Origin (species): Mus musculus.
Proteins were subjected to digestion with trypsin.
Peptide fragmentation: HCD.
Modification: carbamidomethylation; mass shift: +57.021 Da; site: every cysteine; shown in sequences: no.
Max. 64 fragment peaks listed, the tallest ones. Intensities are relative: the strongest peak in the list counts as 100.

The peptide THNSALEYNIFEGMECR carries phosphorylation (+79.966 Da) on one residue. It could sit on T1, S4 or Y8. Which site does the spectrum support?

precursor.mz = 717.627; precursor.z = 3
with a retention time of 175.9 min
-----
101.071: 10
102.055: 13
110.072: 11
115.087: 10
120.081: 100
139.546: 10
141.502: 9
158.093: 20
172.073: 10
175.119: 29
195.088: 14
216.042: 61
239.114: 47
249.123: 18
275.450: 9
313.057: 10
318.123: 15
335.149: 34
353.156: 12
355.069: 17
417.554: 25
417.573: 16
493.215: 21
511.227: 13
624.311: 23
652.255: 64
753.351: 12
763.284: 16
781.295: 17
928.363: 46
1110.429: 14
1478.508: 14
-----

Localized to Y8: THNSALEY(ph)NIFEGMECR. Y8 fits b5 at 511.227, b6 at 624.311 and b7 at 753.351; the alternative, S4, fails to. A fit to b2 at 239.114, b5 at 511.227 and b6 at 624.311 is obtained with Y8 and not with T1.

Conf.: secure, 99%
Annotated peaks:
E immonium	102.055
H immonium	110.072
F immonium	120.081
y1-NH3	158.093
y1	175.119
Y(ph) immonium	216.042
b2	239.114
y2-NH3	318.123
y2	335.149
b3	353.156
b5-H2O	493.215
b5	511.227
b6	624.311
y5	652.255
b7	753.351
y6-H2O	763.284
y6	781.295
y7	928.363
b9	1110.429